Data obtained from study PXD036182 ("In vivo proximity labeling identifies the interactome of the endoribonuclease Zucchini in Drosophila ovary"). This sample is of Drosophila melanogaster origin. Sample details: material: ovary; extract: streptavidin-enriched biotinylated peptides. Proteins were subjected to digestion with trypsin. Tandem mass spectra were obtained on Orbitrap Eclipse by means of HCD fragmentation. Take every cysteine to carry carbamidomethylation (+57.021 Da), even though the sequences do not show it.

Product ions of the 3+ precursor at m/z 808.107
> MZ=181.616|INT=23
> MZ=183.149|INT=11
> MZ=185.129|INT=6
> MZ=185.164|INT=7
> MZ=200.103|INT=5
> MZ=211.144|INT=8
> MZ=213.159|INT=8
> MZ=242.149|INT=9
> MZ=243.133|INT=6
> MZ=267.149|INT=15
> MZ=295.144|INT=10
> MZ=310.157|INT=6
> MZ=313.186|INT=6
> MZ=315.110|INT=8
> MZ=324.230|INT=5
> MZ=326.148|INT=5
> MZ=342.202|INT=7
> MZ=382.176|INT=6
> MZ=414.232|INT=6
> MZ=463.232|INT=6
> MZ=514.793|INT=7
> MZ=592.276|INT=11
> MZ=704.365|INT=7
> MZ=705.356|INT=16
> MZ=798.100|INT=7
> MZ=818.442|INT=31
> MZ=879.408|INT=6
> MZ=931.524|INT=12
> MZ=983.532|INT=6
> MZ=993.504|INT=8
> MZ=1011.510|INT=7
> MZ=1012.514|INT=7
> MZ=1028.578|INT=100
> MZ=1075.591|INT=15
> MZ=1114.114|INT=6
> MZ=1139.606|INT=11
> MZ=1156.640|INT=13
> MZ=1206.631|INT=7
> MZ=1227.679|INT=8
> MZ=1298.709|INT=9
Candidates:
  FFSLSTSLAGLAAQPILLEQGMK: 0.99
PTMs: none; Elemental formula: C111H180N26O32S; Matched intensity: 73%; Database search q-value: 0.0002; Protein match: Transmembrane protein 70 homolog, mitochondrial (Tmem70, Q95SS8); Protein positions: 86-108; Observed mass: 2421.299 Da; Residues the ladder does not order: L4-G10, Q20-K23
Fragment assignments: y9 (1028.578) | y7 (818.442) | y6 (705.356) | a2 (267.149) | y10 (1156.640) | y8 (931.524) | internal PI-CO (183.149) | y5 (592.276) | y10-NH3 (1139.606) | b2 (295.144) | internal LAG (242.149) | y12 (1298.709) | y11 (1227.679) | b10-H2O (993.504) | internal PI (211.144) | y9++ (514.793) | b10 isotope (1012.514) | b10 (1011.510) | internal AGLA (313.186) | internal LA (185.129) | internal LE (243.133) | y4 (463.232) | b3 (382.176) | internal PIL (324.230) | internal AQ (200.103)